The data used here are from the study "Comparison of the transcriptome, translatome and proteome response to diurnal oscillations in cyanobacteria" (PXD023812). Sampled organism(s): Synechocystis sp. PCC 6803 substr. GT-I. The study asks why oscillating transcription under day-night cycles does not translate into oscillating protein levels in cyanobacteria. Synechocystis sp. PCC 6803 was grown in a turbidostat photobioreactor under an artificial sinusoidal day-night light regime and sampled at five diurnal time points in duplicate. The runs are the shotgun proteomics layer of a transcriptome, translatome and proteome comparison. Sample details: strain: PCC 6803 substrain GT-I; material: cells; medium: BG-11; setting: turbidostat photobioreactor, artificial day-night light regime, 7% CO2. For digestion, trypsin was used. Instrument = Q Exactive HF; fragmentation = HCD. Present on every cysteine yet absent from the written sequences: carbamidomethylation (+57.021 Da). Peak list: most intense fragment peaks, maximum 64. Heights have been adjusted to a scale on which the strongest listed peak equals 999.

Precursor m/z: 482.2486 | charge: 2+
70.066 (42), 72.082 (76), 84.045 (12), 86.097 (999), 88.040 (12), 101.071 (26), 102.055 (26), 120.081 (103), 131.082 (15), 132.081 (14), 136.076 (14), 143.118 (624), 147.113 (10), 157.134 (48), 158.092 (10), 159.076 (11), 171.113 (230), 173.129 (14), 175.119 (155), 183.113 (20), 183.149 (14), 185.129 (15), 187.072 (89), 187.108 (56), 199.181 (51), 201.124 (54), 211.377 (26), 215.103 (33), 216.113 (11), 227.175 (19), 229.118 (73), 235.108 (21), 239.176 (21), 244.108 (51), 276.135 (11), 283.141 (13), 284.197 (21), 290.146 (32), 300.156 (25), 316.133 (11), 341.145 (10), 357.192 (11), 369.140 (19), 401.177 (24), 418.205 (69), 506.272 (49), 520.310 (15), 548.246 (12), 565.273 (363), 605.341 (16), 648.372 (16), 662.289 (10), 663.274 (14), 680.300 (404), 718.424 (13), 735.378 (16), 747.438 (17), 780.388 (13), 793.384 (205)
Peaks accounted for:
- 84.05: immonium Q-NH3
- 86.10: immonium L/I
- 88.04: immonium D
- 101.07: immonium Q
- 120.08: immonium F
- 143.12: a2
- 158.09: y1-NH3
- 171.11: b2
- 175.12: y1
- 199.18: LL-CO internal
- 201.12: LD-CO internal
- 227.18: LL internal
- 229.12: LD internal
- 276.14: FQ internal
- 283.14: y4²⁺
- 284.20: b3
- 290.15: y2
- 401.18: y3-NH3
- 418.21: y3
- 548.25: y4-NH3
- 565.27: y4
- 662.29: y5-H2O
- 663.27: y5-NH3
- 680.30: y5
- 793.38: y6
Leading candidate: GLLDFQDR
Match probability: 0.99
Elemental formula: C42H66N12O14; Mass error: +0.5 ppm; Explained intensity: 80%; Bonds covered: 6 of 7; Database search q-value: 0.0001; Protein: Ferredoxin-dependent glutamate synthase 1 (gltB, P55037); Protein positions: 875-882; Observed mass: 962.483 Da; Residues whose order the peaks leave open: G1-L2